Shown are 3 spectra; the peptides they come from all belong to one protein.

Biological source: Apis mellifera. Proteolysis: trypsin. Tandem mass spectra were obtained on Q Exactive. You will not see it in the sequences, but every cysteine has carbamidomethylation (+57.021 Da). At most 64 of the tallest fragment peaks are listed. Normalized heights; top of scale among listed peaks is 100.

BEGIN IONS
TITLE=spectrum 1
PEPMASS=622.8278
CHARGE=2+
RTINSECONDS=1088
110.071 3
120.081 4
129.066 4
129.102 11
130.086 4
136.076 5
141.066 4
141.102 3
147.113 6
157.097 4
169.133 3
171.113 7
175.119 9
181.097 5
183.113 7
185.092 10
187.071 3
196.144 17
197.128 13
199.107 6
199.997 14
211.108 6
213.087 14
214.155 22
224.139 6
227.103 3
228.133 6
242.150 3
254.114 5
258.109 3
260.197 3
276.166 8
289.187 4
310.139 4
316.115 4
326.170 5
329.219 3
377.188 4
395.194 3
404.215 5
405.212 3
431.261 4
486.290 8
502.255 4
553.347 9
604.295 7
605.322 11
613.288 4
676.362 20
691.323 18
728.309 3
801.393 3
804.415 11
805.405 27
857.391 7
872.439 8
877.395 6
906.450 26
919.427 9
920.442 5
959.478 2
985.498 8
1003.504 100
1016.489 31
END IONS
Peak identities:
175.119 → y1 +R
276.166 → y2 +T
405.212 → y3 +E
605.322 → y5 +TV
676.362 → y6 +A
805.405 → y7 +E
906.450 → y8 +T
1003.504 → y9 +P
502.255 → y9++
242.150 → b2 +QL
985.498 → y9-H2O
224.139 → b2-H2O
214.155 → a2
171.113 → int(PT-CO)
181.097 → int(PT-H2O)
199.107 → int(PT)
Possible peptides:
1. QLPTEATVETR, probability 99%
Further peaks fit a co-eluting peptide: INPDLSAEDAAK/2 at m/z 622.31, with y1 147.113, b2 228.133, y3 289.187, y4 404.215, y6 604.295, y7 691.323, y10 1016.489

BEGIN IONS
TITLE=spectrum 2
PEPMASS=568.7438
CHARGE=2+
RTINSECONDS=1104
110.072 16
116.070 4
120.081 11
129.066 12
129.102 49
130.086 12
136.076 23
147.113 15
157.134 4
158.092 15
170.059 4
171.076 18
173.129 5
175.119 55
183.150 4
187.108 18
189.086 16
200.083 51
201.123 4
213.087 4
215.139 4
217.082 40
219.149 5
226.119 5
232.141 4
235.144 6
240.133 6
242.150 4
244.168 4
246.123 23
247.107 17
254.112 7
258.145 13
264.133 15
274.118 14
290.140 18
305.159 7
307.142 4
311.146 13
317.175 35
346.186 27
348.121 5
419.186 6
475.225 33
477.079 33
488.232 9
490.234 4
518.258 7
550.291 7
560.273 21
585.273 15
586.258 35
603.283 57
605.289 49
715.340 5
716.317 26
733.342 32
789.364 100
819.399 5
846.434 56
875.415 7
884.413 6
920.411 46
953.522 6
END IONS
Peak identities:
175.119 → y1 +R
346.186 → y3 +GN
475.225 → y4 +E
603.283 → y5 +Q
789.364 → y6 +W
920.411 → y7 +M
217.082 → b2 +TD
348.121 → b3 +M
158.092 → y1-NH3
585.273 → y5-H2O
586.258 → y5-NH3
189.086 → a2
Possible peptides:
1. TDMWQEGNR, probability 99%
Further peaks fit a co-eluting peptide: QYLQSVEDR/2 at m/z 569.28, with y3 419.186, y4 518.258, y5 605.289, y6 733.342, y7 846.434

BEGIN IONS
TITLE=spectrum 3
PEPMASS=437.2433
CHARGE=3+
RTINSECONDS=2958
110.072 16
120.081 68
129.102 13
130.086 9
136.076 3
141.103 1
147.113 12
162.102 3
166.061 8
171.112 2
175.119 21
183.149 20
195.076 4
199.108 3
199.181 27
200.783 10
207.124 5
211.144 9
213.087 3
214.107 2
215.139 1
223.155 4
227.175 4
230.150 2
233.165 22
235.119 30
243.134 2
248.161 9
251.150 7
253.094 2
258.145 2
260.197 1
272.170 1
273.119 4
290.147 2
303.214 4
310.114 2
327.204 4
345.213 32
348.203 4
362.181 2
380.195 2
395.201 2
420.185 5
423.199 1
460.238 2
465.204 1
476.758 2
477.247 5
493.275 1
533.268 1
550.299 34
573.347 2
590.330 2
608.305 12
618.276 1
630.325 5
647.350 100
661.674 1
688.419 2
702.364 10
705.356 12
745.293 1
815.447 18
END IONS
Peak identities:
147.113 → y1 +K
248.161 → y2 +T
345.213 → y3 +P
460.238 → y4 +D
702.364 → y6 +EL
815.447 → y7 +I
476.758 → y8++ +H
129.102 → y1-H2O
130.086 → y1-NH3
230.150 → y2-H2O
327.204 → y3-H2O
233.165 → a2
348.203 → int(LPH)
362.181 → int(HIE-H2O)
380.195 → int(HIE)
477.247 → int(PHIE)
493.275 → int(HIEL)
590.330 → int(PHIEL)
705.356 → int(PHIELD)
110.072 → imm(H)
120.081 → imm(F)
Possible peptides:
1. FLPHIELDPTK, probability 99%

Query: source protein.
Peroxisomal multifunctional enzyme type 2 (LOC409986, A0A7M7H4U4).

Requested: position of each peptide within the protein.
FLPHIELDPTK (380-390), QLPTEATVETR (403-413), TDMWQEGNR (564-572).

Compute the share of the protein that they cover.
Of 727 residues, they cover 31 (4%).